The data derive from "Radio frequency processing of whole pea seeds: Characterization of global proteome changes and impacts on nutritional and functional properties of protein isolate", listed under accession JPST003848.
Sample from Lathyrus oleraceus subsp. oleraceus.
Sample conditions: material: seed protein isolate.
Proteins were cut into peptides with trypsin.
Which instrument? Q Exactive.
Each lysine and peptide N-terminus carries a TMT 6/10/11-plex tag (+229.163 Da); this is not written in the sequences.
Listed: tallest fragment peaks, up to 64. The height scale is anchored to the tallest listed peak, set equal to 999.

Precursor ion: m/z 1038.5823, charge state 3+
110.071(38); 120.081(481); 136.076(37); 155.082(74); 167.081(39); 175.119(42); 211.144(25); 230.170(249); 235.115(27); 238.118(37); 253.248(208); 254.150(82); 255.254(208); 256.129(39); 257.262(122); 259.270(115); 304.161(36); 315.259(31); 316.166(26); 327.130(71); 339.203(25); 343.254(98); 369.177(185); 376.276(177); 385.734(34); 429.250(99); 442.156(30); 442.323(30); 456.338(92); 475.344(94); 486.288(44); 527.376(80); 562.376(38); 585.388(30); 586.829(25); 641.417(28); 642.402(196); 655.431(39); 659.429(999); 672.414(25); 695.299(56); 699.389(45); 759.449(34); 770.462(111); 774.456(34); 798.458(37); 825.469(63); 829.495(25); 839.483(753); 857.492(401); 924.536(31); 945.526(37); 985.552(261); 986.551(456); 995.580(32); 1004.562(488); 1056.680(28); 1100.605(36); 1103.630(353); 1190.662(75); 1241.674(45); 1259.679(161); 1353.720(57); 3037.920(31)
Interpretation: LLADQSFVSSVLASLPGVDPNDPSVK (prob. 99%)
Modifications: only the fixed ones
Mass error: +6.1 ppm
Backbone bonds with an ion: 16 of 25
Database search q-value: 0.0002
Protein match: 26S proteasome non-ATPase regulatory subunit 4 homolog (KIW84_024465, A0A9D5B9E2)
Taxon: Pisum sativum
Neutral mass: 3112.725 Da
Stretches of unproven order: S10-L15, P16-D19, P20-N21
Peak labels: {"120.081": "immonium F", "155.082": "internal-PG", "211.144": "internal-LP", "230.170": "intact tag", "254.150": "internal-PGV", "315.259": "a1", "327.130": "internal-DPN", "343.254": "b1", "369.177": "internal-PGVD", "376.276": "y1", "442.156": "internal-DPND", "456.338": "b2", "475.344": "y2", "527.376": "b3", "562.376": "y3", "641.417": "y4-H2O", "642.402": "b4", "659.429": "y4", "770.462": "b5", "774.456": "y5", "829.495": "a6", "839.483": "b6-H2O", "857.492": "b6", "985.552": "y7", "986.551": "b7-H2O", "1004.562": "b7", "1103.630": "b8", "1190.662": "b9", "1259.679": "b10-H2O", "1353.720": "y11"}